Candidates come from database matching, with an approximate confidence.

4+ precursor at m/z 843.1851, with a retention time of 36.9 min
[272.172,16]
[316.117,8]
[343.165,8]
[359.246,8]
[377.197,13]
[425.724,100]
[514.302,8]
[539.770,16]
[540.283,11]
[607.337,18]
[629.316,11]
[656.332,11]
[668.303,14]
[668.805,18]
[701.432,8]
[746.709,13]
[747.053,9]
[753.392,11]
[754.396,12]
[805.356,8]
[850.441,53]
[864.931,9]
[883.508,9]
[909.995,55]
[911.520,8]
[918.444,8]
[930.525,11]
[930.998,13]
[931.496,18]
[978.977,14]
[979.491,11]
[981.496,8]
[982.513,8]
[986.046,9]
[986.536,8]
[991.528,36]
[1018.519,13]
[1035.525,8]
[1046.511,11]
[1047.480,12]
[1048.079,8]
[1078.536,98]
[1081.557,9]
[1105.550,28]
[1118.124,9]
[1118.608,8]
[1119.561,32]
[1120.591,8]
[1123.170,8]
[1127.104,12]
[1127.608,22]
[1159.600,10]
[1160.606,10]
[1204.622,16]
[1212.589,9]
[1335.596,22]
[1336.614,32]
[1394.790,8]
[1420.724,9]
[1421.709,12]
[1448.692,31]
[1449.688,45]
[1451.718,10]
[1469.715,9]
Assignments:
| m/z | ion |
|---|---|
| 701.432 | y7+ |
| 909.995 | y17++ |
| 991.528 | y18++ +Y |
| 1048.079 | y19++ +L |
| 1127.104 | y21++ +GT |
| 343.165 | b3+ +DVQ |
| 982.513 | y18-H2O++ |
| 1118.608 | y21-NH3++ |
| 1127.608 | y21++ M+1 |
Putative peptide: DVQDAEFLAQGTLYPDVIESVSYKGPSVTIK
Certainty: uncertain, 60%
Precursor neutral mass: 3368.711 Da
Further peaks fit a co-eluting peptide: DEAQAGVLADELLVSSSEEQVALR [z=3] - b3+ 316.117, y9+ 1018.519, y10+ 1105.550, y11+ 1204.622

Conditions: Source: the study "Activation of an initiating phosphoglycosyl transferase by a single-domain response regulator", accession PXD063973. The analysed material came from Myxococcus xanthus DK 1622. Experimental condition: strain: DK1622 background; material: cells. Enzymatic digestion was performed using trypsin. Precursors were fragmented using HCD; instrument: Orbitrap Exploris 480.